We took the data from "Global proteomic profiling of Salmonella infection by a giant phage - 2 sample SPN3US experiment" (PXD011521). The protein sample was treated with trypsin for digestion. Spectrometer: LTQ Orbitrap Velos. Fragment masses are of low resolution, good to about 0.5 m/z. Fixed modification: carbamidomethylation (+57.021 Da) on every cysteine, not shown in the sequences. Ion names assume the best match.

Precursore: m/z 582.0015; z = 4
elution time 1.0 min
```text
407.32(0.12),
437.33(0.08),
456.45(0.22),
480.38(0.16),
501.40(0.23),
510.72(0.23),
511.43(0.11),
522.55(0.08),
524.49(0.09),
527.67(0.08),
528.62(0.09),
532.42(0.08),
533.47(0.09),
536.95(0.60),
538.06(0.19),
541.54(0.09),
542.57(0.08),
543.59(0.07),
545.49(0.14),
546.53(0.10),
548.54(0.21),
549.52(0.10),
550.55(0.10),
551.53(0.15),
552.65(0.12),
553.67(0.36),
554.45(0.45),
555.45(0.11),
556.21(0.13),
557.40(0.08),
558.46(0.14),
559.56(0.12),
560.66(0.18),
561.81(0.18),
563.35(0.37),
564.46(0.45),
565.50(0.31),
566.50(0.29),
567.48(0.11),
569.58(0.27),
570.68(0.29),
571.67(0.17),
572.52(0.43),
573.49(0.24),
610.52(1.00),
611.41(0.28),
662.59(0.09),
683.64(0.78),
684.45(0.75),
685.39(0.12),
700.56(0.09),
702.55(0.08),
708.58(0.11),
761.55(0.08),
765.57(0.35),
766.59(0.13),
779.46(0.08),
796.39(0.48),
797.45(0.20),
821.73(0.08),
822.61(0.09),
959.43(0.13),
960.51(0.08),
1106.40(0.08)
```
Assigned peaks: y7^2 at 437.33, y8^2 +Q at 501.40, y9^2 +A at 536.95, y10^2 +F at 610.52, y12^2 +YM(+15.99) at 765.57, b5 at 554.45, b7 +EL at 796.39, b8 +Y at 959.43, b9^2 +M(+15.99) at 553.67, b7-17 at 779.46, b6 or y11^2 at 683.64, b5 isotope at 555.45, b7 isotope at 797.45, b8 isotope at 960.51
Assignment: NPNDIELYM(+15.99)FAQANSEHCR (90%)
Modifications: oxidation on M9; Error: -7.8 ppm; Bond coverage: 7 of 18; Order taken from the database: N1-I5, E6-L7, A13-R19